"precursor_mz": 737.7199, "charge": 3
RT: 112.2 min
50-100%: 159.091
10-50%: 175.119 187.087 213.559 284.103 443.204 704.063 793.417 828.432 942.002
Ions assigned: {"175.119": "y1 +R", "828.432": "y14++", "942.002": "y16++ +NI", "443.204": "b4", "159.091": "imm W"}
ID: AAWNIANWENVAQRLEVAR, probability 60%; else other, probability 40%

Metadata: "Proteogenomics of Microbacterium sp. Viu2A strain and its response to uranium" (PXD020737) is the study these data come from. Sample organism: Microbacterium sp. Recorded for this sample: strain: Viu2A. The proteins had been digested by trypsin. Tandem mass spectra were obtained on Q Exactive HF.